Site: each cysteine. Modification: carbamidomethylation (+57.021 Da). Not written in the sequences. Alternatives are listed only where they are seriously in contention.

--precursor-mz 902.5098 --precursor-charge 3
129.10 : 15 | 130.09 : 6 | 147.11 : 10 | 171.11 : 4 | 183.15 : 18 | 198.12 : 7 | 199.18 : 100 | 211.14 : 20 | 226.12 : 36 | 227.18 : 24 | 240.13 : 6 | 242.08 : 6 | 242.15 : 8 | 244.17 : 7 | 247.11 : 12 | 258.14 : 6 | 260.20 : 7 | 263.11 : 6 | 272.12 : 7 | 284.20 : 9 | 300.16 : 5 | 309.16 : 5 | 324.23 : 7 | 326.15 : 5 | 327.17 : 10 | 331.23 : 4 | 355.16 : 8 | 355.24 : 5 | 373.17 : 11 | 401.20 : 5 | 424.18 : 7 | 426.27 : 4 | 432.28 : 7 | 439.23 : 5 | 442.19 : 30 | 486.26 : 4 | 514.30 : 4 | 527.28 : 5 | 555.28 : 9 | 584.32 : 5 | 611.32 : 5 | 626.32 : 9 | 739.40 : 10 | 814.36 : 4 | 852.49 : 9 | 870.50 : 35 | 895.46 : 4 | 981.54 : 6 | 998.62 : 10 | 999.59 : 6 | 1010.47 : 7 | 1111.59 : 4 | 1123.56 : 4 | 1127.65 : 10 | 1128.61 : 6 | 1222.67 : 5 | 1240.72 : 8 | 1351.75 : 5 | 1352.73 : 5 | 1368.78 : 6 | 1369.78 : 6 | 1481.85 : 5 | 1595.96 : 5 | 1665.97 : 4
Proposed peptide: LIGSDPQTDIALLQIEKPNNLTAIK
Confidence: 99%
PTMs: none | Elemental formula: C120H205N31O39 | Theoretical neutral mass: 2704.5011 Da | Share of listed intensity explained: 70% | Backbone bonds with an ion: 11 of 24 | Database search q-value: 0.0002 | Organism: Proteus mirabilis | Neutral mass: 2704.508 Da
Peak labels: 129.10 y1-H2O; 130.09 y1-NH3; 147.11 y1; 171.11 internal-IG; 198.12 internal-PQ-CO; 199.18 a2; 226.12 internal-PQ; 227.18 b2; 240.13 internal-EK-H2O; 242.15 internal-LQ; 258.14 internal-EK; 260.20 y2; 284.20 b3; 300.16 internal-DIA; 309.16 internal-PQT-H2O; 326.15 internal-PNN; 327.17 internal-PQT; 331.23 y3; 355.24 internal-LLQ; 373.17 internal-IGSD; 401.20 internal-TDIA; 426.27 internal-ALLQ; 432.28 y4; 439.23 internal-PNNL; 442.19 internal-DPQT; 486.26 b5; 555.28 internal-PQTDI; 611.32 internal-PNNLTA; 626.32 internal-PQTDIA; 852.49 y8-H2O; 870.50 y8; 1127.65 y10; 1128.61 b21-H2O^2; 1240.72 y11; 1351.75 y12-NH3; 1368.78 y12; 1369.78 y12 iso1

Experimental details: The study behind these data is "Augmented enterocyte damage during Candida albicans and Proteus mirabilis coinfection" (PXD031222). The study's record names Candida albicans and Proteus mirabilis HI4320. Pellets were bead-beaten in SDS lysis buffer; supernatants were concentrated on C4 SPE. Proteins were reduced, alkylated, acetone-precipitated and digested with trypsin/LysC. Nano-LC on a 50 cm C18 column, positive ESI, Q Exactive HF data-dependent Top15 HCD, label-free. Sample conditions: strain: HI4320; medium: KBM cell culture medium; treatment: none (unconditioned medium); time: 5 h. Proteins were proteolysed with trypsin. The instrument used was Q Exactive HF.